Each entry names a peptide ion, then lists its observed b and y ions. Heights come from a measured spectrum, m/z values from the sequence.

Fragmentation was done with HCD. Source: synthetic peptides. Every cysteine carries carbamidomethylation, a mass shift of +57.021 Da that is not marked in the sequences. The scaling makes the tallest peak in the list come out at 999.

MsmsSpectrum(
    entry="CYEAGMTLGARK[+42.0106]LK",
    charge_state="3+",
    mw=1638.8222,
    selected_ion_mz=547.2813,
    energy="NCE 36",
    Mz=[147.113,324.101,414.277,430.302,453.144,464.801,530.321,558.832,594.350,658.871,714.462,740.403,827.546,928.594,1116.656],
    rel_int=[460,230,180,40,200,240,150,470,609,539,999,140,559,519,140],
    assignment=["y1","b2","y7^2","y3","b3","y8^2","y9^2","y10^2","y11^2","y12^2","y6","y13^2","y7","y8","y10"]
)

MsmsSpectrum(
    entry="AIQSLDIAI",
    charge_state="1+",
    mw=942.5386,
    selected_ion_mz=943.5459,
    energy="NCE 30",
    Mz=[185.128,203.139,313.187,400.219,513.303,628.330,741.414,812.451],
    rel_int=[300,40,789,549,160,999,190,80],
    assignment=["b2","y2","b3","b4","b5","b6","b7","b8"]
)

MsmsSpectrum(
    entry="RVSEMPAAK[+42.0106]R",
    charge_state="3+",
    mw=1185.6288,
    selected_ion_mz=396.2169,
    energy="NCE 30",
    Mz=[175.119,256.177,292.679,343.209,345.224,416.262,472.251,487.299,584.352,603.292],
    rel_int=[130,20,350,50,50,270,999,519,729,360],
    assignment=["y1","b2","y5^2","b3","y2","y3","b4","y4","y5","b5"]
)

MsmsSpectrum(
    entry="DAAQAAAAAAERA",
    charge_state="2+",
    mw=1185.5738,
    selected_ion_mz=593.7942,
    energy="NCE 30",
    Mz=[187.071,246.156,258.108,375.199,386.167,446.236,457.204,465.244,517.273,528.241,588.310,599.278,659.347,730.384,801.421,929.480],
    rel_int=[460,100,360,80,250,180,210,70,430,110,559,70,809,999,959,240],
    assignment=["b2","y2","b3","y3","b4","y4","b5","y10^2","y5","b6","y6","b7","y7","y8","y9","y10"]
)

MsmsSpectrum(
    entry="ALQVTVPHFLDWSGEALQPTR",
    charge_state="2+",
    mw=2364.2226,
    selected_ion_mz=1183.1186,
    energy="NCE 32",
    Mz=[175.119,185.128,313.187,373.219,412.255,501.278,513.303,685.399,828.910,871.463,877.436,958.495,977.495,1144.575,1259.601,1372.686,1519.754,1656.813,1753.866,1852.934,1953.982],
    rel_int=[112,112,469,163,112,61,204,112,92,92,326,82,61,347,204,245,173,82,999,61,61],
    assignment=["y1","b2","b3","y3","b4","y4","b5","y6","y14^2","y8","y15^2","y9","y17^2","y10","y11","y12","y13","y14","y15","y16","y17"]
)

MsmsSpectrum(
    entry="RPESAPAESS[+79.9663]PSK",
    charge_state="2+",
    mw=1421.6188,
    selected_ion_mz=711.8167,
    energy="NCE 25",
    Mz=[147.113,234.145,254.161,331.198,383.204,470.236,498.196,541.273,585.228,709.363,714.271,838.405,882.360,925.437,953.398,1040.430,1092.436,1169.472,1266.525],
    rel_int=[160,50,519,999,150,60,100,390,360,120,80,689,260,120,50,100,120,290,110],
    assignment=["y1","y2","b2","y3","b3","b4","y4","b5","y5","b7","y6","b8","y8","b9","y9","y10","b10","y11","y12"]
)

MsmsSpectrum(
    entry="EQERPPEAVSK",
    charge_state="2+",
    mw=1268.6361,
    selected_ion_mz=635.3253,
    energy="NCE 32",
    Mz=[147.113,234.145,258.108,333.213,404.250,442.253,469.222,518.757,543.252,562.273,570.804,630.346,727.398,866.400,883.500,937.437,1012.542,1036.506,1123.538,1140.601],
    rel_int=[310,999,69,138,138,34,172,69,241,69,69,34,241,310,34,620,103,723,241,34],
    assignment=["y1","y2","b2","y3","y4","y8^2","b8^2","b9^2","b4","b10^2","y10^2","y6","y7","b7","y8","b8","y9","b9","b10","y10"]
)

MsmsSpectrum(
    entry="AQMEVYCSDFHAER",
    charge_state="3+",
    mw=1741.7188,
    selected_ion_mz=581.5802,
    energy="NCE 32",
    Mz=[175.119,200.103,256.632,304.162,330.167,331.143,375.199,387.680,431.196,460.186,511.211,512.258,592.743,642.277,659.326,706.799,772.319,774.353,861.385,1021.416,1184.479,1283.547,1412.590],
    rel_int=[160,999,60,100,80,80,300,20,80,40,400,240,589,220,350,100,140,170,579,579,480,120,20],
    assignment=["y1","b2","y4^2","y2","y5^2","b3","y3","y6^2","y7^2","b4","y8^2","y4","y9^2","y10^2","y5","y11^2","y12^2","y6","y7","y8","y9","y10","y11"]
)

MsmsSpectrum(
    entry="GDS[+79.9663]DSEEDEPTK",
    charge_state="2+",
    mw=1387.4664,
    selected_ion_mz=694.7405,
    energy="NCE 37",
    Mz=[147.113,248.160,345.213,474.256,589.283,718.325,847.368,934.400],
    rel_int=[290,200,999,220,370,490,380,460],
    assignment=["y1","y2","y3","y4","y5","y6","y7","y8"]
)

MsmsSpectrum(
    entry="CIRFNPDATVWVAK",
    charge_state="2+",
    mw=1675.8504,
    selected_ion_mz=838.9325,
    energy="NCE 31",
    Mz=[147.113,218.150,317.218,430.223,452.211,487.729,503.298,538.253,587.787,602.366,680.827,691.334,703.414,730.361,765.880,774.451,903.414,974.451,986.531,1075.499,1174.567,1360.647,1459.715,1530.752],
    rel_int=[330,619,270,30,80,140,370,360,90,30,360,160,20,90,30,110,310,110,70,300,999,350,250,170],
    assignment=["y1","y2","y3","b3","b7^2","b8^2","y4","b9^2","b10^2","y5","b11^2","b5","y6","b12^2","b13^2","y7","b7","b8","y9","b9","b10","b11","b12","b13"]
)

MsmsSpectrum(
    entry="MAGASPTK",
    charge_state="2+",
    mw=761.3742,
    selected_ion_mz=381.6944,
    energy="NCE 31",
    Mz=[147.113,203.085,248.160,260.106,345.213,432.245,503.282,560.304,631.341],
    rel_int=[260,220,110,50,969,280,40,869,999],
    assignment=["y1","b2","y2","b3","y3","y4","y5","y6","y7"]
)

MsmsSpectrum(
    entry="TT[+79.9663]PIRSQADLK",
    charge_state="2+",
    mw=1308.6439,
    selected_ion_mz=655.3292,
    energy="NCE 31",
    Mz=[147.113,260.197,283.069,375.224,446.261,514.298,525.734,649.307,661.352,817.453,930.537,1027.589,1050.462,1163.546],
    rel_int=[430,999,30,50,30,759,30,10,40,50,30,110,150,30],
    assignment=["y1","y2","b2","y3","y4","y9^2","b9^2","b5","y6","y7","y8","y9","b9","b10"]
)

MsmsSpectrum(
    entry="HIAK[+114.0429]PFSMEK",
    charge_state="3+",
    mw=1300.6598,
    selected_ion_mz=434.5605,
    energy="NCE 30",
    Mz=[147.113,251.150,276.155,282.666,322.187,331.193,369.678,404.727,407.196,490.747,494.228,564.325,641.296,738.349],
    rel_int=[320,669,200,180,200,70,350,50,180,20,869,190,370,999],
    assignment=["y1","b2","y2","b4^2","b3","b5^2","y6^2","b6^2","y3","y7^2","y4","b4","y5","y6"]
)

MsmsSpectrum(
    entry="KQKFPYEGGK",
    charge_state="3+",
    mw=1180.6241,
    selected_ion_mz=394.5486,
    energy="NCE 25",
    Mz=[147.113,204.134,257.161,261.156,266.666,315.192,325.661,385.256,390.198,396.724,399.195,461.245,463.243,518.267,527.272,532.324,553.262,650.314,797.383,925.478],
    rel_int=[126,84,74,494,126,95,978,95,620,84,179,84,158,736,599,168,631,999,294,42],
    assignment=["y1","y2","b2","y3","b4^2","b5^2","y6^2","b3","y4","b6^2","y7^2","b7^2","y8^2","b9^2","y9^2","b4","y5","y6","y7","y8"]
)